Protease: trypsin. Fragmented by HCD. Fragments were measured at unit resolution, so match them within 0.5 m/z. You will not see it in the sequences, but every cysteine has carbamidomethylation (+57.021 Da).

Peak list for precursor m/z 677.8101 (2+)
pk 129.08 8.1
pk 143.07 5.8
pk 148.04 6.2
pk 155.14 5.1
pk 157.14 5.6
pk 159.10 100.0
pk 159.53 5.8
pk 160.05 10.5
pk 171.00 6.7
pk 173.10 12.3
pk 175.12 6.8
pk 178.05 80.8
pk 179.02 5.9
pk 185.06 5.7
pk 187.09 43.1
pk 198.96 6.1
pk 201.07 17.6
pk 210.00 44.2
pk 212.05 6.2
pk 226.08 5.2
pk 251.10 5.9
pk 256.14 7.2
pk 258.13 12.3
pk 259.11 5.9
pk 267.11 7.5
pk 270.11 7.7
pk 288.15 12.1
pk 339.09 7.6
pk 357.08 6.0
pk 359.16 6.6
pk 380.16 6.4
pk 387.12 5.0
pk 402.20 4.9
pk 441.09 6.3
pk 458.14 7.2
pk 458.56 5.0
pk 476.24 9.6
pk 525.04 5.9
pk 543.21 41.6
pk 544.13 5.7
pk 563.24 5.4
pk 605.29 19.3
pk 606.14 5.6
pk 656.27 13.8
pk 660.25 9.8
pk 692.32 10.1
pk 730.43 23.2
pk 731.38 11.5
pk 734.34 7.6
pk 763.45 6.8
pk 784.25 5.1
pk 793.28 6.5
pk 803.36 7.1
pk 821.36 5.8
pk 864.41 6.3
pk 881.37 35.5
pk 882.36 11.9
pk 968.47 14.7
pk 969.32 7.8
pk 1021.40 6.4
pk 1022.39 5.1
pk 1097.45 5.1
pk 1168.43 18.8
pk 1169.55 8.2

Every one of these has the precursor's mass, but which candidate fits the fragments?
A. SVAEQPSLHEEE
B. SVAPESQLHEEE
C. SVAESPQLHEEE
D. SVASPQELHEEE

Choice C, SVAESPQLHEEE.

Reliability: 99%
Interpreted peaks:
- 148.04: y1
- 159.10: a2
- 187.09: b2
- 258.13: b3
- 359.16: a4
- 387.12: b4
- 543.21: y4
- 544.13: y4 iso1
- 656.27: y5
- 784.25: y6
- 864.41: y7-NH3
- 881.37: y7
- 882.36: y7 iso1
- 968.47: y8
- 969.32: y8 iso1
- 1097.45: y9
- 1168.43: y10
- 1169.55: y10 iso1